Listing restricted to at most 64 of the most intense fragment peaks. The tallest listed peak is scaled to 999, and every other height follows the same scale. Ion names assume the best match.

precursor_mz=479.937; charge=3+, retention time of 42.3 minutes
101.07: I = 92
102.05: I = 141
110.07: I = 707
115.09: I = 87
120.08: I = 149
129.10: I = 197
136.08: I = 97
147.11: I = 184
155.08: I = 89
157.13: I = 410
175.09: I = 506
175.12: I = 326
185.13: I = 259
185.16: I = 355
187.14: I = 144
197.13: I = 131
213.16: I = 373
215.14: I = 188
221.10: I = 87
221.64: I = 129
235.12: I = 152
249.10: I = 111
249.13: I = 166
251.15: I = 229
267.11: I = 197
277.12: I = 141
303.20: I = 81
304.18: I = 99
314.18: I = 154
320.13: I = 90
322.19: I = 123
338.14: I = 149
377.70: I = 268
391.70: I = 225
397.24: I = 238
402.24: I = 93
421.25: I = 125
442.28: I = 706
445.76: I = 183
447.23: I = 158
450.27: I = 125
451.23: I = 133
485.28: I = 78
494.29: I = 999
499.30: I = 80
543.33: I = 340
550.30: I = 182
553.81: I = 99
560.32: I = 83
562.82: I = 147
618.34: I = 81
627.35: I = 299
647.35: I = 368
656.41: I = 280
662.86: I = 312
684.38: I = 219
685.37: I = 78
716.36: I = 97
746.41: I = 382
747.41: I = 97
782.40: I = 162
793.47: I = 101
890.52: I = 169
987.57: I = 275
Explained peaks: 175.12 [y1 +R]; 442.28 [y4 +PGI]; 221.64 [y4++]; 543.33 [y5 +T]; 656.41 [y6 +L]; 793.47 [y7 +H]; 397.24 [y7++]; 890.52 [y8 +P]; 445.76 [y8++]; 987.57 [y9 +P]; 494.29 [y9++]; 562.82 [y10++ +H]; 662.86 [y12++ +AE]; 185.13 [b2 +LA]; 451.23 [b4 +EH]; 782.40 [b7 +PPH]; 391.70 [b7++]; 485.28 [y9-H2O++]; 553.81 [y10-H2O++]; 618.34 [y11-H2O++]; 157.13 [a2]; 155.08 [int PG]; 187.14 [int LT-CO]; 197.13 [int LT-H2O]; 215.14 [int LT]; 235.12 [int HP]; 249.10 [int EH-H2O]; 251.15 [int HL]; 267.11 [int EH]; 320.13 [int AEH-H2O]; 338.14 [int AEH]; 102.05 [imm(E)]; 110.07 [imm(H)]
Rank 1: LAEHPPHLTPGIR [0.99]
PTMs: none; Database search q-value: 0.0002; Specificity: one end was not made by the enzyme; Order taken from the database: P10-I12

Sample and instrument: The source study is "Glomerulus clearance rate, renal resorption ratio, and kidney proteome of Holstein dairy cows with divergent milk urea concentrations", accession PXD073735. Origin (species): Bos taurus. enzyme=trypsin. These spectra were measured on Q Exactive HF.